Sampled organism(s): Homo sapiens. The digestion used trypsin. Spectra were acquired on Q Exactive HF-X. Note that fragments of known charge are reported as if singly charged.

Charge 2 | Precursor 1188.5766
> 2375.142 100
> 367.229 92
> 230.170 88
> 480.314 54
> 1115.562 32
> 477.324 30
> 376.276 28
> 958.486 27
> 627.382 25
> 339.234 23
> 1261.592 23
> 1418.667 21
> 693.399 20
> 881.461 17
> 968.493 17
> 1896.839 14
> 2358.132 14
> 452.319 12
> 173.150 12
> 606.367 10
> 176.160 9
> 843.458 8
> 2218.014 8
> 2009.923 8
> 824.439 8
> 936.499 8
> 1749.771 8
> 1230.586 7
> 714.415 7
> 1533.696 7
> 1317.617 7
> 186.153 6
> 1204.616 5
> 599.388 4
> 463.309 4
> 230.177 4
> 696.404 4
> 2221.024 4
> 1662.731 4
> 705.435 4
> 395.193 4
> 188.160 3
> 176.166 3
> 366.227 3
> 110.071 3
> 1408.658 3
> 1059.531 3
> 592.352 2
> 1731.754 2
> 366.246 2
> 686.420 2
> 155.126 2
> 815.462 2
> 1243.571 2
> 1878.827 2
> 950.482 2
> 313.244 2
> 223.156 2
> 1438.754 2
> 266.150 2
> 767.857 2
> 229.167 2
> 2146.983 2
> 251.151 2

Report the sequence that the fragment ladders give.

The uncharged mass of the precursor at m/z 1188.5766 (2+) is 2375.139 Da.

Reading from the C-terminal end, the y series starts at water plus a proton (19.018):
y1 376.276: +357.258 = K(+229.16)
y2 477.324: +101.048 = T
y3 606.367: +129.043 = E
y4 693.399: +87.032 = S
y5 824.439: +131.040 = M
y6 881.461: +57.022 = G
y7 968.493: +87.032 = S
y8 1115.562: +147.069 = F
y9 1230.586: +115.024 = D
y10 1317.617: +87.031 = S
y11 1418.667: +101.050 = T
y12 1533.696: +115.029 = D
y13 1662.731: +129.035 = E
y14 1749.771: +87.040 = S
y15 1896.839: +147.068 = F
y16 2009.923: +113.084 = L/I
Gap between the last y ion and the whole peptide (MH+): 366.22 = H with the terminal +229.16

b-ion ladder, read starting at the N-terminus, from a single proton (1.007):
b1 367.229: +366.222 = H with the terminal +229.16
b2 480.314: +113.085 = L/I
b3 627.382: +147.068 = F
b4 714.415: +87.033 = S
b5 843.458: +129.043 = E
b6 958.486: +115.028 = D
b7 1059.531: +101.045 = T
b9 1261.592: +202.061 = a mass that would fit A + M, or D + S
b10 1408.658: +147.066 = F

Assigned peptide [+229.1629]-HIFSEDTSDFSGMSETK[+229.1629], theoretical mass 2375.136 Da. The steps do not tell L from I, so the letters chosen there are not shown by the ladders.

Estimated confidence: high
Matched peaks: {"imm. H": 110.07, "intact tag": 230.17, "a1": 339.23, "b1": 367.23, "y1": 376.28, "a2": 452.32, "y2": 477.32, "b2": 480.31, "a3": 599.39, "y3": 606.37, "b3": 627.38, "a4": 686.42, "y4": 693.40, "b4-H2O": 696.40, "b4": 714.42, "b12-H2O(2+)": 767.86, "a5": 815.46, "y5": 824.44, "b5": 843.46, "y6": 881.46, "y7-H2O": 950.48, "b6": 958.49, "y7": 968.49, "b7": 1059.53, "y8": 1115.56, "y9": 1230.59, "b9-H2O": 1243.57, "b9": 1261.59, "y10": 1317.62, "b10": 1408.66, "y11": 1418.67, "y12": 1533.70, "y13": 1662.73, "y14-H2O": 1731.75, "y14": 1749.77, "y15-H2O": 1878.83, "y15": 1896.84, "y16": 2009.92}